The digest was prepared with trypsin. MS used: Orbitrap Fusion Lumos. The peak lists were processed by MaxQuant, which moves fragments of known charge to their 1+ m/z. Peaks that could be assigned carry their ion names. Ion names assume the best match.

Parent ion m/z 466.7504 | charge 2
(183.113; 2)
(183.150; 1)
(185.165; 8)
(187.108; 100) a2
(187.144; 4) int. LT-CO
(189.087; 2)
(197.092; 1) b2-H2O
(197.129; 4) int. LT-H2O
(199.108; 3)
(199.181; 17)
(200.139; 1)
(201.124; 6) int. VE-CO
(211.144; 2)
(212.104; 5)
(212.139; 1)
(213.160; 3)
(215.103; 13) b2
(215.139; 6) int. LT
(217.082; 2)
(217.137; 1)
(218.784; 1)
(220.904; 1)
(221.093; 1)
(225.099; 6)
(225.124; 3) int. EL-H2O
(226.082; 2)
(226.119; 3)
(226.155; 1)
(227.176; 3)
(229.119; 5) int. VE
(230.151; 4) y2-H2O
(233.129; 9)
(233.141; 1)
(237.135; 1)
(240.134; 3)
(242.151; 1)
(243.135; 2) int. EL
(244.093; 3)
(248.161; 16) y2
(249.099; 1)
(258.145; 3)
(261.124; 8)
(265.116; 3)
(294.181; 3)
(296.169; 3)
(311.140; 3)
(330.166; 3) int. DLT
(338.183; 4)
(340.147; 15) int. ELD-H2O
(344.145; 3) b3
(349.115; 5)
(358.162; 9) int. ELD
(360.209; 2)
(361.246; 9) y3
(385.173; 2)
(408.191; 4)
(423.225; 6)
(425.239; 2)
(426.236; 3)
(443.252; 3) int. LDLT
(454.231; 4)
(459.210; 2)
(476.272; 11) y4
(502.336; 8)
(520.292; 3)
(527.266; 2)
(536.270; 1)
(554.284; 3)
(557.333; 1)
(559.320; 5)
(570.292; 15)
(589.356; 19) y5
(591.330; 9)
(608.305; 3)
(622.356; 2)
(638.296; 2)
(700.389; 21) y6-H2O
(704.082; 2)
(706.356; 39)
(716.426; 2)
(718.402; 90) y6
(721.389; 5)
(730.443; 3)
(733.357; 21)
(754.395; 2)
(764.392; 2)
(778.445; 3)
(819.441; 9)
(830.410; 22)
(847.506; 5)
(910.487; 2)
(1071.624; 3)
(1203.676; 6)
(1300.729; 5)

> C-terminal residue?
Lysine [K].

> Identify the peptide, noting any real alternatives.
1) DVELDLTK (99%)

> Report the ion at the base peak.
The ion at m/z 187.108 is a2, corresponding to the first 2 residues (DV), charge 1+, minus CO.